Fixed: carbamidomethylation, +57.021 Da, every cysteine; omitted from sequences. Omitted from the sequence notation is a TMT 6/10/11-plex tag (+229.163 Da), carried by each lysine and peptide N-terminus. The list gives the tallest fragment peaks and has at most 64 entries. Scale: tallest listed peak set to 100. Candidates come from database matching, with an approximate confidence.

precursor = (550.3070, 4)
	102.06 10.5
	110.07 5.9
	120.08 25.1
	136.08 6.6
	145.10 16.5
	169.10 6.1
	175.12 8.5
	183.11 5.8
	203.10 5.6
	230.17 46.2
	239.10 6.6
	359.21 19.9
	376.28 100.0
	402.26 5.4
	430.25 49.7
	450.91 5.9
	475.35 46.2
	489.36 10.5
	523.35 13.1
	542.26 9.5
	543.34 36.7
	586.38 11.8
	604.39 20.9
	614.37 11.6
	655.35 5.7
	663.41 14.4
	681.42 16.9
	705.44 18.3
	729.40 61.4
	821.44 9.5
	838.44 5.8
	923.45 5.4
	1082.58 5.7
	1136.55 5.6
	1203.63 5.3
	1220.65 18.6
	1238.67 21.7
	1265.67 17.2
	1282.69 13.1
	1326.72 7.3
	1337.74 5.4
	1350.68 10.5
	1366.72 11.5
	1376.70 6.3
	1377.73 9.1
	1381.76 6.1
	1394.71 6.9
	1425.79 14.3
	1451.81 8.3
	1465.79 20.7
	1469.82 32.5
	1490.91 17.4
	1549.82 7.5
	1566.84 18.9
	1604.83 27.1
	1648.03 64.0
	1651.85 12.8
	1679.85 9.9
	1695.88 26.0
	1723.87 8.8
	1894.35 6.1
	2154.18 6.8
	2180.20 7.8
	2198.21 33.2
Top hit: unknown
Observed mass: 2197.199 Da

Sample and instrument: Organism: Cupriavidus necator H16. Conditions of this sample: strain: H16; material: cells. Proteins were subjected to digestion with trypsin. Tandem mass spectra were obtained on Q Exactive. These are deconvoluted peaks, so an ion of higher charge, the precursor included, can appear at its 1+ m/z.